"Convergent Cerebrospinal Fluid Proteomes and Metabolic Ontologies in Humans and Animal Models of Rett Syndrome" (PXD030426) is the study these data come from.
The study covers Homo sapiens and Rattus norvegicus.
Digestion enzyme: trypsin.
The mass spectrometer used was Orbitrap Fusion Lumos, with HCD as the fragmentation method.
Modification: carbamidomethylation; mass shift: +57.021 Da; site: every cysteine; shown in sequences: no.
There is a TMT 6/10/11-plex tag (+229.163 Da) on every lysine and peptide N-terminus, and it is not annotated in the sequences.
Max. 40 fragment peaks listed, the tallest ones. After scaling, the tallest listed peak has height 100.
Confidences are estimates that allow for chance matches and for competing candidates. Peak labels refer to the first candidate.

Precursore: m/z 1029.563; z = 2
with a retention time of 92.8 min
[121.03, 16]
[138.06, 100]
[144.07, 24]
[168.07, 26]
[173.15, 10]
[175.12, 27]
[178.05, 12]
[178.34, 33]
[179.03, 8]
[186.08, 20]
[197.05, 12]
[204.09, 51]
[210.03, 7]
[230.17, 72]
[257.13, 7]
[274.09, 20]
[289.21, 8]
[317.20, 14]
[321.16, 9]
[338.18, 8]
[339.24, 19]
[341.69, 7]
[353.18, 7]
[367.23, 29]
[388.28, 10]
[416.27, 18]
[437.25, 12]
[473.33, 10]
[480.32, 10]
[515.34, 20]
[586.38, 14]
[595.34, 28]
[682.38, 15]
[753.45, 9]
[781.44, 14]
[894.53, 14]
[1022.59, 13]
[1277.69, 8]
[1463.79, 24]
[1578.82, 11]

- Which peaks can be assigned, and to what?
  175.12 is y1 | 338.18 is y2 | 437.25 is y3 | 1277.69 is y10 | 1463.79 is y12 | 1578.82 is y13 | 367.23 is b1 | 480.32 is b2 | 595.34 is b3 | 682.38 is b4 | 781.44 is b5 | 894.53 is b6 | 1022.59 is b7 | 321.16 is y2-NH3 | 339.24 is a1 | 753.45 is a5 | 230.17 is whole tag

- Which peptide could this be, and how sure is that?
  HLDSVLQQLQTEVYR [99%]

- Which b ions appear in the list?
  b1, b2, b3, b4, b5, b6 and b7.

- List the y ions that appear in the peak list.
  y1, y2, y3, y10, y12 and y13.

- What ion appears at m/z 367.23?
  At m/z 367.23: b1, corresponding to the first residue (H), charge 1+.